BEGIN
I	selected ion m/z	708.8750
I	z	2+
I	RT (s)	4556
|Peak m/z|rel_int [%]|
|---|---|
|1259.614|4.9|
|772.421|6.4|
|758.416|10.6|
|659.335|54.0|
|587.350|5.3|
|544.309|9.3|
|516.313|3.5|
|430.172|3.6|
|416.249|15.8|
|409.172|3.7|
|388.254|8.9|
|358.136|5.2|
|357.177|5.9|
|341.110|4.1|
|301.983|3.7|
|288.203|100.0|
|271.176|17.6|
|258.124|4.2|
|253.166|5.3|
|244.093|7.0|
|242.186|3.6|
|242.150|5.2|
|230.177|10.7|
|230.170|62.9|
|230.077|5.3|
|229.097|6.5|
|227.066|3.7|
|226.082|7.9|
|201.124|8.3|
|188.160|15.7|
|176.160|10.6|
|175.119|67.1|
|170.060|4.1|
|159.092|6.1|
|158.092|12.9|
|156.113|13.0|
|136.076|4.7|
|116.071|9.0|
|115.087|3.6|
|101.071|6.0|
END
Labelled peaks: y(1) (175.119), y(2) (288.203), y(6) (758.416), b(1) (416.249), b(2) (544.309), b(3) (659.335), b(4) (772.421), y(1)-NH3 (158.092), y(2)-NH3 (271.176), a(1) (388.254), a(2) (516.313), int ND (230.077), int IQ (242.150), int QD (244.093), int QDI (357.177), int QND (358.136), immonium Q (101.071), immonium W (159.092), tag ion (230.170)
Peptide: (tmt)-WQDIQNDIR - 0.99
Molecular formula: C59[13C]4H98N17[15N]O19 | Calculated mass: 1415.7360 Da | Error: -0.4 ppm | Share of listed intensity explained: 75% | Backbone bonds with an ion: 6 of 8

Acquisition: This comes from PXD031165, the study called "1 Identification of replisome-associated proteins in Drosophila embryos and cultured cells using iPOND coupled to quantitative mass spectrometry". Sample: Drosophila melanogaster. Recorded for this sample: material: whole embryos; time: 3-5 h after egg laying (post-MZT); extract: iPOND streptavidin pull-down of EdU-labelled nascent chromatin; multiplexed conditions: EdU pulse and thymidine chase replicates. The proteins had been digested by trypsin. Fragmentation | HCD.